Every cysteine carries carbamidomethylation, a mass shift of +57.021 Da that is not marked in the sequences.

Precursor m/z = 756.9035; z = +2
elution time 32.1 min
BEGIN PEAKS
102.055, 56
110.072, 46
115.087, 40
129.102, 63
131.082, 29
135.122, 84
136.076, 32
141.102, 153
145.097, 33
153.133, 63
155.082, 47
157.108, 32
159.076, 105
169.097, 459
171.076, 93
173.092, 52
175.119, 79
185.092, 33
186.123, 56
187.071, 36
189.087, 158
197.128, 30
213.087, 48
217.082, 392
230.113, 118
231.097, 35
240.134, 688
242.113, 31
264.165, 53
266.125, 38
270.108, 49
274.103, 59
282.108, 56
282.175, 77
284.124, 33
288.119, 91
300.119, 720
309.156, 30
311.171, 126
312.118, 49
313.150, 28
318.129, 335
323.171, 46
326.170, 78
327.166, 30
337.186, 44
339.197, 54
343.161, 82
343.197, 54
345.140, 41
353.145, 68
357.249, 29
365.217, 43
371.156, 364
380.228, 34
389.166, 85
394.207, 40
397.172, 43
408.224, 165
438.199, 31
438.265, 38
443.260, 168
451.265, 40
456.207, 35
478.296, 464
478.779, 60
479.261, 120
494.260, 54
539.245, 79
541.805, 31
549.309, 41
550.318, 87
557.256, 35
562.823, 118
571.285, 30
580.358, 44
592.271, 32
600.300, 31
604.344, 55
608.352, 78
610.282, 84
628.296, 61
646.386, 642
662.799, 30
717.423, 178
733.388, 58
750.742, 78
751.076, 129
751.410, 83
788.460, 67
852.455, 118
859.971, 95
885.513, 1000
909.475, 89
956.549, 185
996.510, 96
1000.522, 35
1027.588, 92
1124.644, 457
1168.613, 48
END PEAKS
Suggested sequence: SETAPAAPAAPAPVEK(+6)
Est. probability: 0.99
Formula: C60[13C]6H107N17O23
Theoretical neutral mass: 1511.7927 Da
Backbone bonds with an ion: 12 of 15
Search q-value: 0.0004
Source protein: Histone H1.3 (H1-3, P43277)
Residues: 2-17
Taxon: Mus musculus
Order taken from the database: S1-E2, P11-A12, P13-V14
Interpreted peaks: 153.133 is y1 | 282.175 is y2 | 478.296 is y4 | 646.386 is y6 | 717.423 is y7 | 788.460 is y8 | 885.513 is y9 | 443.260 is y9²⁺ | 956.549 is y10 | 478.779 is y10²⁺ | 1027.588 is y11 | 1124.644 is y12 | 562.823 is y12²⁺ | 217.082 is b2 | 318.129 is b3 | 389.166 is b4 | 557.256 is b6 | 628.296 is b7 | 135.122 is y1-H2O | 264.165 is y2-H2O | 300.119 is b3-H2O | 371.156 is b4-H2O | 539.245 is b6-H2O | 610.282 is b7-H2O | 189.087 is a2 | 600.300 is a7 | 141.102 is internal AP-CO | 145.097 is internal TA-CO | 155.082 is internal TA-H2O | 169.097 is internal AP | 173.092 is internal TA | 197.128 is internal PV | 213.087 is internal ET-H2O | 231.097 is internal ET | 240.134 is internal APA | 311.171 is internal APAA | 326.170 is internal PVE | 337.186 is internal PAAP | 365.217 is internal PAPV | 408.224 is internal PAAPA | 479.261 is internal PAAPAA | 494.260 is internal PAPVE | 102.055 is immonium E

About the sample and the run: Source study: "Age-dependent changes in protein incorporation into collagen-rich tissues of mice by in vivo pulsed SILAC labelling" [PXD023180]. The sample comes from Mus musculus. The sample: treatment: pulsed SILAC heavy lysine diet. Enzyme used for proteolysis: trypsin. Ions fragmented via HCD.